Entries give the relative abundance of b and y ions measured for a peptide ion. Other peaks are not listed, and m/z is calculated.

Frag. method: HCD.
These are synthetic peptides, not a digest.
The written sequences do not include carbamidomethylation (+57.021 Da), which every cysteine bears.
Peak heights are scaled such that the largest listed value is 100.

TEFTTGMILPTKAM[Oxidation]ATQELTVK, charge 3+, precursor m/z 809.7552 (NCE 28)
    147.113 (23) = y1
    231.098 (89) = b2
    378.166 (19) = b3
    479.214 (11) = b4
    618.337 (10) = y11^2
    660.847 (27) = b12^2
    717.387 (100) = y13^2
    773.929 (42) = y14^2
    818.462 (10) = y7
    830.471 (16) = y15^2
    889.499 (14) = y8
    895.991 (15) = y16^2
    924.502 (39) = y17^2
    975.026 (59) = y18^2
    1025.550 (45) = y19^2
    1099.084 (80) = y20^2
    1433.767 (26) = y13

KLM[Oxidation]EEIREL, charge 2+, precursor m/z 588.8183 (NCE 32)
    242.186 (22) = b2
    389.222 (6) = b3
    417.246 (19) = y3
    458.750 (6) = b7^2
    468.229 (5) = y7^2
    523.271 (10) = b8^2
    530.330 (51) = y4
    647.307 (10) = b5
    659.372 (32) = y5
    760.391 (8) = b6
    788.415 (63) = y6
    935.450 (100) = y7
    1048.534 (64) = y8

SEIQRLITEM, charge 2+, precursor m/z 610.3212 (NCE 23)
    150.058 (19) = y1
    217.082 (19) = b2
    279.101 (14) = y2
    330.166 (12) = b3
    380.149 (54) = y3
    420.751 (6) = b7^2
    502.284 (15) = y8^2
    535.796 (28) = b9^2
    614.326 (11) = b5
    727.410 (15) = b6
    762.418 (11) = y6
    840.494 (100) = b7
    890.476 (15) = y7
    941.541 (45) = b8
    1003.560 (14) = y8
    1070.584 (30) = b9

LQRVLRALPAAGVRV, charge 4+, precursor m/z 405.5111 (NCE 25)
    118.086 (1) = y1
    187.132 (1) = y3^2
    215.642 (2) = y4^2
    242.150 (1) = b2
    251.161 (4) = y5^2
    274.187 (5) = y2
    279.852 (1) = b7^3
    317.547 (7) = b8^3
    335.206 (1) = y7^2
    349.898 (2) = b9^3
    373.256 (6) = y3
    383.756 (1) = b6^2
    398.251 (1) = b3
    419.275 (4) = b7^2
    430.277 (51) = y4
    459.965 (1) = y13^3
    475.817 (100) = b8^2
    501.314 (33) = y5
    501.319 (33) = b14^3
    502.651 (2) = y14^3
    524.343 (1) = b9^2
    559.861 (76) = b10^2
    572.352 (5) = y6
    595.380 (5) = b11^2
    623.891 (2) = b12^2

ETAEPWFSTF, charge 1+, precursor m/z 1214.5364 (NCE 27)
    166.086 (1) = y1
    231.098 (1) = b2
    267.134 (3) = y2
    302.135 (3) = b3
    354.166 (1) = y3
    501.234 (6) = y4
    528.230 (5) = b5
    687.314 (3) = y5
    714.309 (18) = b6
    784.366 (100) = y6
    861.378 (24) = b7
    913.409 (4) = y7
    948.410 (9) = b8
    984.446 (1) = y8
    1049.457 (4) = b9

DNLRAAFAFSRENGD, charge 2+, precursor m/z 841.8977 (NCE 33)
    134.045 (1) = y1
    191.066 (2) = y2
    230.077 (17) = b2
    305.109 (2) = y3
    343.161 (3) = b3
    394.706 (1) = b7^2
    430.225 (1) = b8^2
    434.152 (1) = y4
    499.262 (8) = b4
    570.299 (2) = b5
    590.253 (2) = y5
    625.325 (6) = b11^2
    641.337 (4) = b6
    670.821 (3) = y12^2
    677.285 (4) = y6
    689.847 (4) = b12^2
    727.363 (5) = y13^2
    746.868 (3) = b13^2
    775.379 (11) = b14^2
    784.384 (100) = y14^2
    788.405 (6) = b7
    824.353 (8) = y7
    859.442 (10) = b8
    895.390 (8) = y8
    1006.510 (7) = b9
    1042.459 (9) = y9
    1093.542 (3) = b10
    1113.496 (10) = y10
    1184.533 (16) = y11

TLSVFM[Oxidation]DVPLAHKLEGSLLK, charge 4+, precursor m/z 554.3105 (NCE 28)
    147.113 (3) = y1
    187.144 (48) = y3^2
    215.139 (17) = b2
    260.197 (2) = y2
    302.171 (2) = b3
    380.234 (1) = y7^2
    401.239 (2) = b4
    435.934 (19) = y12^3
    468.957 (2) = y13^3
    512.811 (3) = y9^2
    517.334 (2) = y5
    548.330 (8) = y10^2
    556.311 (1) = y15^3
    604.872 (4) = y11^2
    605.334 (34) = y16^3
    638.357 (3) = y17^3
    646.377 (4) = y6
    653.398 (100) = y12^2
    667.368 (12) = y18^3
    702.932 (4) = y13^2
    705.062 (1) = y19^3
    759.461 (2) = y7
    760.446 (13) = y14^2
    810.370 (11) = b7
    833.963 (7) = y15^2
    887.556 (1) = y8
    907.498 (10) = y16^2
    1024.615 (1) = y9
    1095.652 (1) = y10
    1305.789 (1) = y12

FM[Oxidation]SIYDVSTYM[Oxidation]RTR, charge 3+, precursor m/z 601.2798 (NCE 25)
    175.119 (3) = y1
    295.111 (13) = b2
    382.143 (3) = b3
    465.727 (1) = y7^2
    495.227 (1) = b4
    515.261 (11) = y8^2
    572.774 (4) = y9^2
    579.303 (1) = y4
    654.306 (24) = y10^2
    710.848 (11) = y11^2
    742.366 (1) = y5
    754.364 (100) = y12^2
    773.317 (1) = b6
    827.882 (8) = y13^2
    930.446 (1) = y7
    1029.515 (1) = y8

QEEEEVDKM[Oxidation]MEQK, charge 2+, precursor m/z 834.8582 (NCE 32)
    147.113 (47) = y1
    258.108 (100) = b2
    275.171 (30) = y2
    387.151 (57) = b3
    404.214 (13) = y3
    516.194 (34) = b4
    535.254 (31) = y4
    641.786 (18) = y10^2
    645.236 (31) = b5
    682.290 (24) = y5
    697.776 (26) = b11^2
    706.308 (45) = y11^2
    744.305 (15) = b6
    770.829 (43) = y12^2
    810.385 (36) = y6
    925.412 (69) = y7
    1024.480 (44) = y8
    1153.523 (32) = y9
    1265.502 (20) = b10
    1282.565 (36) = y10
    1394.545 (31) = b11
    1411.608 (30) = y11
    1522.604 (18) = b12

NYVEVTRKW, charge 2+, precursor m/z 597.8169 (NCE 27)
    205.097 (6) = y1
    278.114 (64) = b2
    333.192 (5) = y2
    345.208 (1) = y5^2
    377.182 (41) = b3
    409.730 (2) = y6^2
    431.725 (1) = b7^2
    459.264 (33) = y7^2
    489.293 (5) = y3
    495.772 (3) = b8^2
    506.225 (10) = b4
    540.795 (22) = y8^2
    590.341 (23) = y4
    605.293 (2) = b5
    689.409 (32) = y5
    818.452 (100) = y6
    862.442 (6) = b7
    917.520 (96) = y7
    990.537 (7) = b8
    1080.584 (2) = y8

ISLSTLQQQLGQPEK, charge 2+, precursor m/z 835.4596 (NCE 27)
    147.113 (8) = y1
    201.123 (13) = b2
    276.155 (3) = y2
    314.207 (5) = b3
    373.208 (100) = y3
    401.239 (6) = b4
    501.267 (8) = y4
    502.287 (8) = b5
    528.278 (2) = y9^2
    558.288 (37) = y5
    584.820 (2) = y10^2
    615.371 (5) = b6
    635.344 (2) = y11^2
    671.372 (19) = y6
    678.859 (4) = y12^2
    735.402 (7) = y13^2
    743.430 (5) = b7
    778.918 (2) = y14^2
    799.431 (17) = y7
    871.488 (4) = b8
    927.489 (25) = y8
    999.547 (6) = b9
    1055.548 (36) = y9
    1112.631 (5) = b10
    1168.632 (19) = y10
    1169.652 (10) = b11
    1269.680 (15) = y11
    1297.711 (8) = b12
    1356.712 (15) = y12
    1469.796 (3) = y13
    1523.806 (1) = b14
    1556.828 (2) = y14